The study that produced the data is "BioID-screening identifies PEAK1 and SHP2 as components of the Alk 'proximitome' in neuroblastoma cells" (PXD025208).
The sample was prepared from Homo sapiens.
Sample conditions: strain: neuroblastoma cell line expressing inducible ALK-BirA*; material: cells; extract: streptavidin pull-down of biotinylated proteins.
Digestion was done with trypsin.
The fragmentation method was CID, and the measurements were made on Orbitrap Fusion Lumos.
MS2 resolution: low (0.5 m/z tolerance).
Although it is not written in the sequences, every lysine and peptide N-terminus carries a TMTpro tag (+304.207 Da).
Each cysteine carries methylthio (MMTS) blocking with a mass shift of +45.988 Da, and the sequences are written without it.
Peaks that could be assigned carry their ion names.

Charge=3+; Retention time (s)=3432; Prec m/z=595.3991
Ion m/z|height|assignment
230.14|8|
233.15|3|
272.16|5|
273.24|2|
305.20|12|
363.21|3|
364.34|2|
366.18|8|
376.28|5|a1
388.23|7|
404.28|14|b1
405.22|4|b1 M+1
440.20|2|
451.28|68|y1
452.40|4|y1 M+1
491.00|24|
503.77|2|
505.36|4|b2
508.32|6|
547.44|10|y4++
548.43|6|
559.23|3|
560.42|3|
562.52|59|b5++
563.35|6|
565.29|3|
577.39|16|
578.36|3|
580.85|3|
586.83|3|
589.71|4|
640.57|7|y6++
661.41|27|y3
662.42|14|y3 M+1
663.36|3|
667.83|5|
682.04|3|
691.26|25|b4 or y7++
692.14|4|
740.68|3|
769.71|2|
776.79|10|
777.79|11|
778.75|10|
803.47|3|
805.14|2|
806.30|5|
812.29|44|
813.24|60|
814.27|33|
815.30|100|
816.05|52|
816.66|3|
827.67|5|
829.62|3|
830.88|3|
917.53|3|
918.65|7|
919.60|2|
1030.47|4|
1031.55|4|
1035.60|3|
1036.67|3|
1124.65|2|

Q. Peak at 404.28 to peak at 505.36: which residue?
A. The step is 101.08; threonine (T) has residue mass 101.05 and matches it.

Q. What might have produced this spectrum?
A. VTSVKPLK - fairly confident

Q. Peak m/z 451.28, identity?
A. m/z 451.28 represents y1, namely the last residue (K), charge 1+.

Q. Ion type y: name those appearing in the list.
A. y1, y3, y4 and y6.